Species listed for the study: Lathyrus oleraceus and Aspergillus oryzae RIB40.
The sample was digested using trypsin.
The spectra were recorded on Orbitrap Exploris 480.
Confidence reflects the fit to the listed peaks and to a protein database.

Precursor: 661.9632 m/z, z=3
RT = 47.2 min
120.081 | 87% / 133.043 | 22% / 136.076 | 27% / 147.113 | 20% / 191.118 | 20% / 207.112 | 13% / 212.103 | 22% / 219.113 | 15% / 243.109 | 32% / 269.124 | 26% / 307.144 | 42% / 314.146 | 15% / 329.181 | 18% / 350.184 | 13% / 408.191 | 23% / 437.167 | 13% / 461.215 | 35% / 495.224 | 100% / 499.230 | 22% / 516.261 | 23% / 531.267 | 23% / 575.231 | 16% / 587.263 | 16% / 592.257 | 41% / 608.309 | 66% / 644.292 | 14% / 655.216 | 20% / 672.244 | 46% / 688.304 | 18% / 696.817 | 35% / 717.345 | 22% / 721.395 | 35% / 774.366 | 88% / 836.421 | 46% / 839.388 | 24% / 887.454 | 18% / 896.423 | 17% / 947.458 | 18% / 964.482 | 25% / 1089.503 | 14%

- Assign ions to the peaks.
  - 495.224: y4
- 120.081: F immonium
- 608.309: y5
- 836.421: y7
- 672.244: int. PNGC[+57.0215]QD
- 307.144: y2
- 592.257: b5
- 461.215: b4
- 696.817: y12²⁺
- 721.395: y6
- 243.109: int. NQ
- 269.124: int. PNG
- 964.482: y8
- 408.191: y3
- 212.103: int. PN
- 133.043: C(cam) immonium
- 147.113: y1
- 191.118: a2
- 947.458: y8-NH3
- 688.304: y12-NH3²⁺
- 575.231: b5-NH3
- 219.113: b2
- 314.146: int. ANQ

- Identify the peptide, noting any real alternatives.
  FANQMPNGC[+57.0215]QDLISTC[+57.0215]K
Reliability: 0.99
Probably mixed in: FSDSIGWANNGR, charge 2, m/z 662.31; its peaks: b4 437.167, y5 531.267, y6 717.345, y7 774.366, y8 887.454, y10 1089.503